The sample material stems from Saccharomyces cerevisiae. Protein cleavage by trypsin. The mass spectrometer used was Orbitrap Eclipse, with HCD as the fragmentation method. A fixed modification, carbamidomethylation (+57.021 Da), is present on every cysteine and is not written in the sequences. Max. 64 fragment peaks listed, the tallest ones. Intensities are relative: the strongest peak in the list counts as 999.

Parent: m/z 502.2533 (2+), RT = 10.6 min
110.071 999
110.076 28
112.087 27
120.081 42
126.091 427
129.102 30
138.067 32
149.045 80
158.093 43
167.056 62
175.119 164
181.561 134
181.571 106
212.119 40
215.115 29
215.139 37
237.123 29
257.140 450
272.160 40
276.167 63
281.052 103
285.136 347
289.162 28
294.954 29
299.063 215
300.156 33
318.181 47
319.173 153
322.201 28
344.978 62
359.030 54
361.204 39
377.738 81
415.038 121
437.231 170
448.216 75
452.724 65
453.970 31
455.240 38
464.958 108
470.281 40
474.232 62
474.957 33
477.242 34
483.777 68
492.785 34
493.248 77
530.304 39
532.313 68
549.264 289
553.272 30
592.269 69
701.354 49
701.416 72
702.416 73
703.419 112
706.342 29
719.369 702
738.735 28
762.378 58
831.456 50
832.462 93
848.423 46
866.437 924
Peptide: HFK[Acetyl]TESGR - secure, 99%
Calculated mass: 1002.4883 Da
Mass error: +3.7 ppm
Cleavages seen: 6 of 7
Peak labels:
- imm H, 110.071
- imm R-NH3, 112.087
- imm F, 120.081
- imm K(ac)-NH3, 126.091
- y1-NH3, 158.093
- y1, 175.119
- y2-NH3, 215.115
- a2, 257.140
- K[Acetyl]T internal, 272.160
- b2, 285.136
- FK[Acetyl] internal, 318.181
- y3, 319.173
- b3-H2O, 437.231
- y4, 448.216
- b3, 455.240
- prec-H2O++, 493.248
- y5, 549.264
- y6-H2O, 701.354
- y6, 719.369
- y7-H2O, 848.423
- y7, 866.437